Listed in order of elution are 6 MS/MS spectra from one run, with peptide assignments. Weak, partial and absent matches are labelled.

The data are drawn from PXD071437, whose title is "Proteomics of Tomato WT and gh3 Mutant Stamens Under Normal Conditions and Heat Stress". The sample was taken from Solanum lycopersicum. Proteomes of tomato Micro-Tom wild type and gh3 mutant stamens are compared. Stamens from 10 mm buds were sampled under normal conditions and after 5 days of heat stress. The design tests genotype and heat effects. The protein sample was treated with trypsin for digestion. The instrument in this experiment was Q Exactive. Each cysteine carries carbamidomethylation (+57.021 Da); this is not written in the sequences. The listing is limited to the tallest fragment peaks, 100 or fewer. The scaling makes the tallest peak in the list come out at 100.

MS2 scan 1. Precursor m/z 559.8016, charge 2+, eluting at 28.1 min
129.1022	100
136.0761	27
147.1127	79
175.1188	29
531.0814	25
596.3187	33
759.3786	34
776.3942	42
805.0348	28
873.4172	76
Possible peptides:
1) IRDPNYNVK: 90%
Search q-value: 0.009
Measured neutral mass: 1117.589 Da
Ions assigned:
147.1127	y1+
596.3187	b5+
759.3786	b6+
873.4172	b7+
129.1022	y1-H2O+
136.0761	imm(Y)

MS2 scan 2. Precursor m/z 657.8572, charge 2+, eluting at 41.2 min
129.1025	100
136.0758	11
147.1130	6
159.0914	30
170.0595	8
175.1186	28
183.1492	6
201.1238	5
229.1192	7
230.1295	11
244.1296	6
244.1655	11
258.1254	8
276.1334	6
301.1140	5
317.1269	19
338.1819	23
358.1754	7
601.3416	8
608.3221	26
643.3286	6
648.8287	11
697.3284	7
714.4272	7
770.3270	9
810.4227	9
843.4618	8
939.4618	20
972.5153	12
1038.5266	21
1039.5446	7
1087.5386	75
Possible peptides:
1) VKDEELQNLAR: 98%
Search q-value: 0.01
Measured neutral mass: 1313.700 Da
Ions assigned:
175.1186	y1+
601.3416	y5+
714.4272	y6+
843.4618	y7+
972.5153	y8+
1087.5386	y9+
608.3221	y10++
697.3284	b6-NH3+

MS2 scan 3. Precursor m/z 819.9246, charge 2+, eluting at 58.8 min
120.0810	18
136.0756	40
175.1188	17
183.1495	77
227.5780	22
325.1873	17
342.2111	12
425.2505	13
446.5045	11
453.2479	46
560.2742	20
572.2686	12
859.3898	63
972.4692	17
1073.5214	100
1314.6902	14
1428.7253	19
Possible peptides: no peptide assigned
Measured neutral mass: 1637.835 Da

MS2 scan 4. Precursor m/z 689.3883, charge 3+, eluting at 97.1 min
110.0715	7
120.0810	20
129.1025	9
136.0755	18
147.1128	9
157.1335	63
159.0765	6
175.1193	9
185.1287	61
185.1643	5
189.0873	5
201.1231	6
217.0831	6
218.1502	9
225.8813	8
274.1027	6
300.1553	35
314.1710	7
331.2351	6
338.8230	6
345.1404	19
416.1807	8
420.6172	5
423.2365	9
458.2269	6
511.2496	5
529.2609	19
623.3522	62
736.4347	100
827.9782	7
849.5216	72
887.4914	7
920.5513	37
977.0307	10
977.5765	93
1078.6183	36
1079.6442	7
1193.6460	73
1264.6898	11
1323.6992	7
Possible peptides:
1) IAEVANGSYKDFLLTIIAK: 60%
Measured neutral mass: 2065.143 Da
Ions assigned:
147.1128	y1+
218.1502	y2+
331.2351	y3+
977.0307	y18++
185.1287	b2+
314.1710	b3+
129.1025	y1-H2O+
201.1231	y2-NH3+
157.1335	a2+
300.1553	int AEV
120.0810	imm(F)
136.0755	imm(Y)

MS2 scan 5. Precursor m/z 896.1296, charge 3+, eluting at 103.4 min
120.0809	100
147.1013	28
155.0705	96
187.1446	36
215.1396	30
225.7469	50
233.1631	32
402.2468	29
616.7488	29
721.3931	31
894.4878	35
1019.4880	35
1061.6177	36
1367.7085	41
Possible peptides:
1) TIISGSLNFIDGTPTFETATFAVAGR: 60%
Measured neutral mass: 2685.367 Da
Ions assigned:
402.2468	y4+
721.3931	y7+
1367.7085	y13+
215.1396	b2+
187.1446	a2+
120.0809	imm(F)

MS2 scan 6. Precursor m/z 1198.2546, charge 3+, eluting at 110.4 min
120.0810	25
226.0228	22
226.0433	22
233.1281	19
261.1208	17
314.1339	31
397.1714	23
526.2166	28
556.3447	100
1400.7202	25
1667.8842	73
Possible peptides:
1) [Acetyl]-AEATEM[Oxidation]PYIELNTGFSIPAVGLGTWQSDPGVVGK: 60%
Measured neutral mass: 3591.742 Da
Ions assigned:
556.3447	y6+
1400.7202	y14+
1667.8842	y17+
314.1339	b3+
397.1714	b4-H2O+
526.2166	b5-H2O+
120.0810	imm(F)